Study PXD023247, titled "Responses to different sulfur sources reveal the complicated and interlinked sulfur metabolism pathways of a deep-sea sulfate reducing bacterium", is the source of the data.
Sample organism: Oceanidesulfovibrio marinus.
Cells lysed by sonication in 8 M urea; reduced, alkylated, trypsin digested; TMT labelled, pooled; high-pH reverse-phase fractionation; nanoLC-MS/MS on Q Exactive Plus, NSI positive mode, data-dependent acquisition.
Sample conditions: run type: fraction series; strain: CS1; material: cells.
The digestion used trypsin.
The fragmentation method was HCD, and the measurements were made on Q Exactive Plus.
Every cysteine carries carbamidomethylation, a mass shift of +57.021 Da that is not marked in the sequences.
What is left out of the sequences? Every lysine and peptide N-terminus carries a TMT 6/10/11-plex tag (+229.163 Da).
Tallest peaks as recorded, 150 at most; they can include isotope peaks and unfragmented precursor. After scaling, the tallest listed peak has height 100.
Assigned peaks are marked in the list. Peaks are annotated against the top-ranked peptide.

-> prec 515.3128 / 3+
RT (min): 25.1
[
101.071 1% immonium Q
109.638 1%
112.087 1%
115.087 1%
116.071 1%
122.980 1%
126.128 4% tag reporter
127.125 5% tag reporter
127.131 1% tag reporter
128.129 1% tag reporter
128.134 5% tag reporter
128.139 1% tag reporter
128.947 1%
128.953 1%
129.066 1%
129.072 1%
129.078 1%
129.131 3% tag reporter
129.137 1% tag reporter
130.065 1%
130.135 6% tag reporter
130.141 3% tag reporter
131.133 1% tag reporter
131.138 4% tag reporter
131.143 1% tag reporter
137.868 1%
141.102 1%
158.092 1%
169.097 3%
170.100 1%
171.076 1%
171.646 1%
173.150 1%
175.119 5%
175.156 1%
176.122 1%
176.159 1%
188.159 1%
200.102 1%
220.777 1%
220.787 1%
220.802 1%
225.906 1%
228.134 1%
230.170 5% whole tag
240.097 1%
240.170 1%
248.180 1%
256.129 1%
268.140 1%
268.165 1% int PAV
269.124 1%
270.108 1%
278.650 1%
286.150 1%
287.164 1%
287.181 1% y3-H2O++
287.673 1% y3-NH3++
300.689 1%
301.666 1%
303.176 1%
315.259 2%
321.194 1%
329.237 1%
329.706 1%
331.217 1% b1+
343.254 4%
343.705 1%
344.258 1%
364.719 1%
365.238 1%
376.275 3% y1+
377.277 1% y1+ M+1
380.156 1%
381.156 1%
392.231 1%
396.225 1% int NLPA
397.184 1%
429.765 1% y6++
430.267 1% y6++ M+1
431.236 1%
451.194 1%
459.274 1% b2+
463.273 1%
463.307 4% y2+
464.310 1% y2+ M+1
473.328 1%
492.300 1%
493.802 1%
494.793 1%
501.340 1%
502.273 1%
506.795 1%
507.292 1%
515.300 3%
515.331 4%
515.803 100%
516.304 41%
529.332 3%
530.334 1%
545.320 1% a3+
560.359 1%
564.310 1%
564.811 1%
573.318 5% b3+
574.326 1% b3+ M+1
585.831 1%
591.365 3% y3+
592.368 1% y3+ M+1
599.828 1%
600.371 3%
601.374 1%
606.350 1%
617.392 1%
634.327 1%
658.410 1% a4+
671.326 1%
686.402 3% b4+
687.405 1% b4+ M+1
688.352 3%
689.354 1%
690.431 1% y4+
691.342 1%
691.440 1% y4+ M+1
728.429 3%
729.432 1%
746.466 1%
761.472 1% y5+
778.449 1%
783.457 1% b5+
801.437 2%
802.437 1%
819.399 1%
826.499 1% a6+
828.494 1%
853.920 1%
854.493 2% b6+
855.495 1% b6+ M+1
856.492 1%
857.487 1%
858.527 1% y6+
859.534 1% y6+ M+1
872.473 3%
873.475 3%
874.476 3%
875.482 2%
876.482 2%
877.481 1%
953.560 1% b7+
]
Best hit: TQNLPAVQSK - 0.99
Modified residues: only the fixed ones
Precursor mass error: +2.0 ppm
Intensity explained: 24%
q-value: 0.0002
Order taken from the database: none